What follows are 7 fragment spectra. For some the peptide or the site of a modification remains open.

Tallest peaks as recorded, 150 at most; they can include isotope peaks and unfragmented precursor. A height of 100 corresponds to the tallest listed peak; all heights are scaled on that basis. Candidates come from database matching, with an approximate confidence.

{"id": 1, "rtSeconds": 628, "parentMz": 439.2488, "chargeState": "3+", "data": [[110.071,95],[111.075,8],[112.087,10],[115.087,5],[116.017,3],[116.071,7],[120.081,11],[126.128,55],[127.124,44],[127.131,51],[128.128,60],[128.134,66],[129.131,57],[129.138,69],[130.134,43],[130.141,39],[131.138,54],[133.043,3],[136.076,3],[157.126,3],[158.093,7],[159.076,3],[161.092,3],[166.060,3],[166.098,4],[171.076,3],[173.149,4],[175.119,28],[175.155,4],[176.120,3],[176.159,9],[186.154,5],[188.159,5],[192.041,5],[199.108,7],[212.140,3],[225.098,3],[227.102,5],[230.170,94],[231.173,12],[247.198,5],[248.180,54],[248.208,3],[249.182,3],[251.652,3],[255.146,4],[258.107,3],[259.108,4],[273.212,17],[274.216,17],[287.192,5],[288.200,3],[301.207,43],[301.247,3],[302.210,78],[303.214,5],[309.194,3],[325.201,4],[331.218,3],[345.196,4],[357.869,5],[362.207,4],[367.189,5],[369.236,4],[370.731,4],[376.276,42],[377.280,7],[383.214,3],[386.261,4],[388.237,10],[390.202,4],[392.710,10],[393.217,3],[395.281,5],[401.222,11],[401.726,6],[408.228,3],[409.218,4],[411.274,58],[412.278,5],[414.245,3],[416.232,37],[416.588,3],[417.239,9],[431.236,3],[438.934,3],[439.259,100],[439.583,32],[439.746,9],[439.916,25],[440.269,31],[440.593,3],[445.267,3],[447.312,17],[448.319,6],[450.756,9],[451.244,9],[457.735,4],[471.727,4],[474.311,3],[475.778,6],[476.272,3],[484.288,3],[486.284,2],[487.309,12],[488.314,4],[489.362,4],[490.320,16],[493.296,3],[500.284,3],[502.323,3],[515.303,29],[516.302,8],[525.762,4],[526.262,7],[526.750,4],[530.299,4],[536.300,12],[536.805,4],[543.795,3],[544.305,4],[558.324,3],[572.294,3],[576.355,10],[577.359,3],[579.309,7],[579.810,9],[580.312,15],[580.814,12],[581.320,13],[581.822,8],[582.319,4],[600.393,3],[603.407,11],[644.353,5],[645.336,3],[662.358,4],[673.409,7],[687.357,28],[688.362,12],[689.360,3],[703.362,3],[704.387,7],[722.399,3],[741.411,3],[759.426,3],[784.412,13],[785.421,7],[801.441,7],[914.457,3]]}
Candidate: (+229.16)-GEVPP(+15.99)RYPR
Confidence: uncertain, 60%
Close rivals: none in contention
Ions assigned:
y1 175.119
y5 704.387
y6 801.441
y6^2 401.222
y7^2 450.756
b1 287.192
b2 416.232
b3 515.303
y1-NH3 158.093
y2-NH3 255.146
y5-NH3 687.357
y6-NH3 784.412
y6-NH3^2 392.710
a2 388.237
a3 487.309
imm(R-NH3) 112.087
imm(Y) 136.076
tag ion 230.170
tag reporter 126.128
tag reporter 127.124
tag reporter 127.131
tag reporter 128.128
tag reporter 128.134
tag reporter 129.131
tag reporter 129.138
tag reporter 130.134
tag reporter 130.141
tag reporter 131.138
y1+i 176.120
tag ion+i 231.173
y6^2+i 401.726
b2+i 417.239
a3+i 488.314
b3+i 516.302
y5-NH3+i 688.362
y5-NH3+2i 689.360
y6-NH3+i 785.421

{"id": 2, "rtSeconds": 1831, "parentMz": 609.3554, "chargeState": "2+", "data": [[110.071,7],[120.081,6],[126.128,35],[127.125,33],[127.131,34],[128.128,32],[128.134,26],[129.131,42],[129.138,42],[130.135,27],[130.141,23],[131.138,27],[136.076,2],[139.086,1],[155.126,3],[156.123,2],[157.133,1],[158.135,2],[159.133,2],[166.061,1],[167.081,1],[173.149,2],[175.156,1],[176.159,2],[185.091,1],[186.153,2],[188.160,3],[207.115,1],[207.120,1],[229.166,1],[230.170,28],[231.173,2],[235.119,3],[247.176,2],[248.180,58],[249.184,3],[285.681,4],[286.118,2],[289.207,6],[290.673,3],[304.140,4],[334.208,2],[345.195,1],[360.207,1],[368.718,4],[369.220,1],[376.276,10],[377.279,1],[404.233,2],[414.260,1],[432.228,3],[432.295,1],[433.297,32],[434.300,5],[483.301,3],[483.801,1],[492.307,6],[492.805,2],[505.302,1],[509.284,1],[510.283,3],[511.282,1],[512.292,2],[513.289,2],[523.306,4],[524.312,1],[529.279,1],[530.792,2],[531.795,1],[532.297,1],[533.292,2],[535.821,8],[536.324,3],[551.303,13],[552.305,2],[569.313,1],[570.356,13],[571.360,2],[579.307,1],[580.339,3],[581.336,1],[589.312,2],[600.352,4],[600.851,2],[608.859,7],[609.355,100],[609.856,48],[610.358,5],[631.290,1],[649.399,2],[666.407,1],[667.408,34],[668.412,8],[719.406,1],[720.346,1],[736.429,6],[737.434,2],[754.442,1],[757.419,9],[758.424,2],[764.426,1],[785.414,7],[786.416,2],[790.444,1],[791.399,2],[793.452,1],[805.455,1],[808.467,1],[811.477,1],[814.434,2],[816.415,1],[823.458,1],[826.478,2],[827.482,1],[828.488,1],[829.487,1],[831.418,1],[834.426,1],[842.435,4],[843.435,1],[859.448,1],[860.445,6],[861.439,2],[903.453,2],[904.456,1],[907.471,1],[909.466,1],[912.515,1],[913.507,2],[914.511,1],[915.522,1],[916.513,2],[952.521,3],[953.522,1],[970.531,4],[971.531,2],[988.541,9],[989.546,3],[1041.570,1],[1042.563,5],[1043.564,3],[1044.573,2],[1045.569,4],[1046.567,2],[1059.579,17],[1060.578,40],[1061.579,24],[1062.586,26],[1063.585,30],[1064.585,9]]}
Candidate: (+229.16)-FSSPHGK(+229.16)
Confidence: probable, 95%
Close rivals: none in contention
Mods: a TMT 6/10/11-plex tag on the N-terminus and a TMT 6/10/11-plex tag on K7; Error: -0.6 ppm; Stretches of unproven order: F1-S2
Ions assigned:
y1 376.276
y2 433.297
y3 570.356
y4 667.408
y4^2 334.208
y5 754.442
b3 551.303
b5 785.414
b6 842.435
y4-H2O 649.399
y5-H2O 736.429
y5-H2O^2 368.718
y6-H2O 823.458
b3-H2O 533.292
a3 523.306
a5 757.419
precursor-H2O^2 600.352
precursor^2 609.355
imm(H) 110.071
imm(F) 120.081
tag ion 230.170
tag reporter 126.128
tag reporter 127.125
tag reporter 127.131
tag reporter 128.128
tag reporter 128.134
tag reporter 129.131
tag reporter 129.138
tag reporter 130.135
tag reporter 130.141
tag reporter 131.138
tag ion+i 231.173
y5-H2O^2+i 369.220
y1+i 377.279
y2+i 434.300
a3+i 524.312
b3+i 552.305
y3+i 571.360
precursor-H2O^2+i 600.851
precursor^2+i 609.856
precursor^2+2i 610.358
y4+i 668.412
y5-H2O+i 737.434
a5+i 758.424
b5+i 786.416
b6+i 843.435

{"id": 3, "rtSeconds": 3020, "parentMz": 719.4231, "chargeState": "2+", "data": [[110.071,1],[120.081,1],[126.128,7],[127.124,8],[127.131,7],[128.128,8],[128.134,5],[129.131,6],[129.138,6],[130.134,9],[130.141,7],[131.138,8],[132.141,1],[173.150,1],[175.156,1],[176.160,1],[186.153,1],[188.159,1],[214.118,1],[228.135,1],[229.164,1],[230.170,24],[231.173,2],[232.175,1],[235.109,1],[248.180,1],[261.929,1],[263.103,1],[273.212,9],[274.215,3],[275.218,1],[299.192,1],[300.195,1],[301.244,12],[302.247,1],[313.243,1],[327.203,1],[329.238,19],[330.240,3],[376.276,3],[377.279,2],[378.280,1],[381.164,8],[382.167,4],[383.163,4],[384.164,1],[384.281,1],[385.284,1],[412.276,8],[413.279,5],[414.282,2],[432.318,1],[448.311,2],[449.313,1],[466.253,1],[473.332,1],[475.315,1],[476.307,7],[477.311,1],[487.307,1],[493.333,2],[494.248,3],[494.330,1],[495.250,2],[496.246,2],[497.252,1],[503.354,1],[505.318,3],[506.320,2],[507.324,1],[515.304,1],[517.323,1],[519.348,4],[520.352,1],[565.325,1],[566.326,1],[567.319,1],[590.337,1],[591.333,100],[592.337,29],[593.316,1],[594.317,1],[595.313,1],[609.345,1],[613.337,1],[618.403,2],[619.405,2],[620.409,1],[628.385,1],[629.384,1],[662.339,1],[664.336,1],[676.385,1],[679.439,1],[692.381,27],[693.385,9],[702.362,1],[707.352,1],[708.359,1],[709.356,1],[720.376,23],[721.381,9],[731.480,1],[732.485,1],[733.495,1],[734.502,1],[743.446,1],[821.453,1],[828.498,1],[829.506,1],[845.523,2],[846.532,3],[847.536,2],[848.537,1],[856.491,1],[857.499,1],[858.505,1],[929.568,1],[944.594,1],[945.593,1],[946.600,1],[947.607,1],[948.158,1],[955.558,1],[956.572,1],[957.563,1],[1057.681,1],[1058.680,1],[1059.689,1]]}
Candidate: (+229.16)-C(+47.98)LVNLIEK(+229.16)
Confidence: uncertain, 40%
Close rivals: none in contention
Ions assigned:
y1 376.276
y2 505.318
y3 618.403
y4 731.480
y5 845.523
y6 944.594
y7 1057.681
b1 381.164
b2 494.248
b3 593.316
y2-H2O 487.307
y5-NH3 828.498
a2 466.253
a3 565.325
tag ion 230.170
tag reporter 126.128
tag reporter 127.124
tag reporter 127.131
tag reporter 128.128
tag reporter 128.134
tag reporter 129.131
tag reporter 129.138
tag reporter 130.134
tag reporter 130.141
tag reporter 131.138
tag reporter+i 132.141
tag ion+i 231.173
tag ion+2i 232.175
y1+i 377.279
y1+2i 378.280
b1+i 382.167
y2+i 506.320
y2+2i 507.324
y3+i 619.405
y3+2i 620.409
y7+i 1058.680

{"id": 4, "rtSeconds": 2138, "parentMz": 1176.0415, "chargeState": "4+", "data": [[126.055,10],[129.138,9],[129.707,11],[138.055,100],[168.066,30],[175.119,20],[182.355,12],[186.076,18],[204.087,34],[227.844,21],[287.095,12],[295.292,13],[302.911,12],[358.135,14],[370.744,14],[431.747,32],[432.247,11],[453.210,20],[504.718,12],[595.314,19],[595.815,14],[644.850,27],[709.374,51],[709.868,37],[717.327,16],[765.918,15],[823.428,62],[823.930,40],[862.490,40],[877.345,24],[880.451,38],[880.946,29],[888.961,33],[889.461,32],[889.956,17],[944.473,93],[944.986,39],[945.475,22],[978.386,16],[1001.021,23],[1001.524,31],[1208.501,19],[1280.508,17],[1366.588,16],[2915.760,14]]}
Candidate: (+229.16)-K(+229.16)C(+57.02)DPTEVELDNQIVTATQSNIC(+57.02)DEDSATETC(+57.02)YTYDR picked at isotope +1
Confidence: probable, 85%
Close rivals: none in contention
Mods: a TMT 6/10/11-plex tag on the N-terminus, a TMT 6/10/11-plex tag on K1, carbamidomethylation on C2, carbamidomethylation on C22 and carbamidomethylation on C31; Stretches of unproven order: K1-D3, P4-E6, V14-A27, T28-E29, Y32-T33, Y34-D35
Ions assigned:
y1 175.119
y3 453.210
y5 717.327
y6 877.345
y7 978.386
y9 1208.501
b3 862.490
b3^2 431.747
b6^2 595.314
b7^2 644.850
b8^2 709.374
b9^2 765.918
b10^2 823.428
b11^2 880.451
b12^2 944.473
b13^2 1001.021
int DNQ 358.135
tag reporter 129.138
b3^2+i 432.247
b6^2+i 595.815
b10^2+i 823.930
b11^2+i 880.946
b13^2+i 1001.524

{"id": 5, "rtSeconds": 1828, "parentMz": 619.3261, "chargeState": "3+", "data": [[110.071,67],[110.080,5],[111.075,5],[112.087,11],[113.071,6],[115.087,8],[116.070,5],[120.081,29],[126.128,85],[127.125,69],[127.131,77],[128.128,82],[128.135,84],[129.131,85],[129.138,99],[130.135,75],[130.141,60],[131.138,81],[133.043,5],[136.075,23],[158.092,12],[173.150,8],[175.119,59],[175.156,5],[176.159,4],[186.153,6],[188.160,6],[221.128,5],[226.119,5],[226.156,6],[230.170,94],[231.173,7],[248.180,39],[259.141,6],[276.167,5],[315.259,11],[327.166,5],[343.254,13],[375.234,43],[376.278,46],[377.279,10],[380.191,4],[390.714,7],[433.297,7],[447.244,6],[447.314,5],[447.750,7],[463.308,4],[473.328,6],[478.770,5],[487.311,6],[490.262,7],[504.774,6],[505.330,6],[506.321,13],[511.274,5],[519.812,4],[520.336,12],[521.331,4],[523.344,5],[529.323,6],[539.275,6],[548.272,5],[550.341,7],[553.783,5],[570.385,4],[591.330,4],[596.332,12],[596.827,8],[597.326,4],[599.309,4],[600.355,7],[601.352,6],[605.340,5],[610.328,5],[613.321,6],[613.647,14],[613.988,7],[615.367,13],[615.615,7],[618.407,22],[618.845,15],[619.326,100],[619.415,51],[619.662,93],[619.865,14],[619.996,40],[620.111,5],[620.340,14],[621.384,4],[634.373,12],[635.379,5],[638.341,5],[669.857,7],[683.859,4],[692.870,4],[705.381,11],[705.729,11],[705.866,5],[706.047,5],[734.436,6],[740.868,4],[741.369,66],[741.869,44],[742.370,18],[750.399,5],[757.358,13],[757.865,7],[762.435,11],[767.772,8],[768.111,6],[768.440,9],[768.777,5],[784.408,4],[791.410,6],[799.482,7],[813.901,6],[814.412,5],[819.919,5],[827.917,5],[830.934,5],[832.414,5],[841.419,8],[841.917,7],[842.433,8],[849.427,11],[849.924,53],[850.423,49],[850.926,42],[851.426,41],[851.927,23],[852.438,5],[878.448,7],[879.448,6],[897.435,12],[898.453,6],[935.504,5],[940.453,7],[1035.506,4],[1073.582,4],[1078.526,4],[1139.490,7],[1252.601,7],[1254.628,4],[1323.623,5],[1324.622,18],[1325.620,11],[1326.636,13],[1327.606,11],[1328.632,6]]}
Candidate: no confident match

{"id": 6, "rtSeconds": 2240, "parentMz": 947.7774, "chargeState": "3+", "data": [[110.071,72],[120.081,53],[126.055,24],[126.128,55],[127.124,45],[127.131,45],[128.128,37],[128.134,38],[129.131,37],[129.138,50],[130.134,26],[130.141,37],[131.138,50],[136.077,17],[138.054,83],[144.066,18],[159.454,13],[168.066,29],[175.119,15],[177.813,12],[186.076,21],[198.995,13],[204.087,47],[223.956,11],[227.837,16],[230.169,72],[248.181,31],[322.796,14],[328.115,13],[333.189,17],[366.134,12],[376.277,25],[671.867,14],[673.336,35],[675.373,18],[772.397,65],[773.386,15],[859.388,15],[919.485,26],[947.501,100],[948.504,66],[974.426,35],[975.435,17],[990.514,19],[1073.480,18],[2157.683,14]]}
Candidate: (+229.16)-AGDEAVFAQYDSFHVDSAAEYYR picked at isotope +1
Confidence: probable, 90%
Close rivals: none in contention
Mods: a TMT 6/10/11-plex tag on the N-terminus; Stretches of unproven order: A1-A5, Q9-H14, S17-Y22
Ions assigned:
y1 175.119
y7 859.388
y8 974.426
y9 1073.480
b5 673.336
b6 772.397
b7 919.485
b8 990.514
imm(H) 110.071
imm(F) 120.081
imm(Y) 136.077
tag ion 230.169
tag reporter 126.128
tag reporter 127.124
tag reporter 127.131
tag reporter 128.128
tag reporter 128.134
tag reporter 129.131
tag reporter 129.138
tag reporter 130.134
tag reporter 130.141
tag reporter 131.138
y8+i 975.435

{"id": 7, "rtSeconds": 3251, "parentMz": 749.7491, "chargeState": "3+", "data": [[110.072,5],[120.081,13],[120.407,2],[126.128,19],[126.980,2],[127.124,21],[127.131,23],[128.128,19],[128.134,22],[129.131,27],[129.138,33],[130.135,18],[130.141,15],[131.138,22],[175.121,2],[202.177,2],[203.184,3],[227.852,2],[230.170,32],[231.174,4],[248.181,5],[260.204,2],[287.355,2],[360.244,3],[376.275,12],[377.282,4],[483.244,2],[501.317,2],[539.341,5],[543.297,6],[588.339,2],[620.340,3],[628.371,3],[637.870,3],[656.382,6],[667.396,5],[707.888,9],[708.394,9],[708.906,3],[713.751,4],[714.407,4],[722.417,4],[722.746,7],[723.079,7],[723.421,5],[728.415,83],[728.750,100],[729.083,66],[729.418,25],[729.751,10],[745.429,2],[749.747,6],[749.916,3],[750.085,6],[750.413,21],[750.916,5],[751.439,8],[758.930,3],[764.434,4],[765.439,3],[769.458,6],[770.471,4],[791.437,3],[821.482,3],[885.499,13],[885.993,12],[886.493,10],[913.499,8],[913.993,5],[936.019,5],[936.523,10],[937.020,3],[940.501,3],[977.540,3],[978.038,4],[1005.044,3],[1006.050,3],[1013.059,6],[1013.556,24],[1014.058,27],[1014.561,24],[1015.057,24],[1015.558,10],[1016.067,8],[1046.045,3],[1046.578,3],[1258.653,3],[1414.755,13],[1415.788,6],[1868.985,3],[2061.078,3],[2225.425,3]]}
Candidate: (+229.16)-M(+15.99)TELLPLSSVLEQYK(+229.16), carrying a sodium ion in place of a proton (+21.982 Da) at an undetermined site
Confidence: probable, 90%
Close rivals: none in contention
Ions assigned:
y1 376.275
y2 539.341
y3 667.396
y10 1414.755
y10^2 707.888
y11^2 764.434
y13^2 885.499
y14^2 936.019
y5-H2O 913.499
y6-NH3 1013.556
b3-CH4SO 543.297
b4-CH4SO 656.382
precursor-CH4SO^3 728.415
precursor^3 749.747
tag ion 230.170
tag reporter 126.128
tag reporter 127.124
tag reporter 127.131
tag reporter 128.128
tag reporter 128.134
tag reporter 129.131
tag reporter 129.138
tag reporter 130.135
tag reporter 130.141
tag reporter 131.138
tag ion+i 231.174
y1+i 377.282
y10^2+i 708.394
precursor-CH4SO^3+i 728.750
precursor-CH4SO^3+2i 729.083
precursor-CH4SO^3+3i 729.418
precursor^3+i 750.085
y13^2+i 885.993
y13^2+2i 886.493
y14^2+i 936.523
y14^2+2i 937.020
y6-NH3+i 1014.561
y6-NH3+2i 1015.558

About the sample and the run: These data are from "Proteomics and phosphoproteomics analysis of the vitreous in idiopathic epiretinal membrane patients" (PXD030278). This one is from Homo sapiens. Sample conditions: material: vitreous humor. enzyme=trypsin. Spectra from Orbitrap Exploris 480, fragmentation method HCD.